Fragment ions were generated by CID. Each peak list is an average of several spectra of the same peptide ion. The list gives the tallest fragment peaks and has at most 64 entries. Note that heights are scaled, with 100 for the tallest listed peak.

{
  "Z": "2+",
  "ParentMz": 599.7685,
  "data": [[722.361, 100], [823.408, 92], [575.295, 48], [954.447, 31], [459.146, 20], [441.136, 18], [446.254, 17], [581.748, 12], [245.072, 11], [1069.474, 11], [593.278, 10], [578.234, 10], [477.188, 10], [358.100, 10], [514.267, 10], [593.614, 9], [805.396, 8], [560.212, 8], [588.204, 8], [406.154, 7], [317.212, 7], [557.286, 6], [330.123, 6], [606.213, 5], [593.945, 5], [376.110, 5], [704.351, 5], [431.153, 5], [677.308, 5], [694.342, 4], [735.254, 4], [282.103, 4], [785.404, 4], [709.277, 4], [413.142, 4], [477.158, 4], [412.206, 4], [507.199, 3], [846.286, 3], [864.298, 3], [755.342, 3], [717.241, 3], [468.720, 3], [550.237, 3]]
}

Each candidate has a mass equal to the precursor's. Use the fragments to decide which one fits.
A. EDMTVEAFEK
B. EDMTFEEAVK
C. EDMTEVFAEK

B; EDMTFEEAVK. b and y ions with a match: 8 for A, 11 for B and 9 for C.

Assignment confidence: almost certain
What each peak is: y3 317.212, y4 446.254, y5 575.295, y6 722.361, y7 823.408, y7^2+ 412.206, y8 954.447, y9 1069.474, b2 245.072, b3 376.110, b4 477.158, y5-18 557.286, y6-18 704.351, y7-18 805.396, y8-18^2+ 468.720, b3-18 358.100, b4-18 459.146, b5-18 606.213, b6-18 735.254, b7-18 864.298, EEA internal 330.123, FEE internal 406.154, FEEA internal 477.188, TFEE internal 507.199